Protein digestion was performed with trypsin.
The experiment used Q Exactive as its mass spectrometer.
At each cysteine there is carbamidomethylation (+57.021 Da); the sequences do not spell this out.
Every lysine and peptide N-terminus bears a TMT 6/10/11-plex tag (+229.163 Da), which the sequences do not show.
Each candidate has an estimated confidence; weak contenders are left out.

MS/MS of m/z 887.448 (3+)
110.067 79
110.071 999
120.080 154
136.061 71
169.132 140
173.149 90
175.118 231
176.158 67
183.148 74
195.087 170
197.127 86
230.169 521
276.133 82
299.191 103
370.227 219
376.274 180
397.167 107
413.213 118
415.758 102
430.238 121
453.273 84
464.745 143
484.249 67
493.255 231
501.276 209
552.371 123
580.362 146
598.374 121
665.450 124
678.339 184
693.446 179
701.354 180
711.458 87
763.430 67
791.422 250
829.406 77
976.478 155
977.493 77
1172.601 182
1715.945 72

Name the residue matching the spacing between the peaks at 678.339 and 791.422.
The observed gap, 113.083, agrees with the residue mass of leucine or isoleucine (L/I), 113.084.

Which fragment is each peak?
175.12 -> y1, 430.24 -> y4, 501.28 -> y5, 701.35 -> y7, 829.41 -> y8, 976.48 -> y9, 1172.60 -> y11, 397.17 -> b1, 678.34 -> b4, 791.42 -> b5, 464.75 -> b6++, 493.26 -> b7++, 413.21 -> y4-NH3, 484.25 -> y5-NH3, 370.23 -> b2-H3PO4, 580.36 -> b4-H3PO4, 693.45 -> b5-H3PO4, 415.76 -> b6-H3PO4++, 763.43 -> a5, 169.13 -> PV-CO internal, 195.09 -> HG internal, 197.13 -> PV internal, 276.13 -> FQ internal, 110.07 -> H immonium, 120.08 -> F immonium, 230.17 -> intact tag

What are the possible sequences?
S[Phospho]APLIHGLSDTSPVFQAEAPSAR - near certain

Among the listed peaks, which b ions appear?
b1, b4, b5, b6 and b7.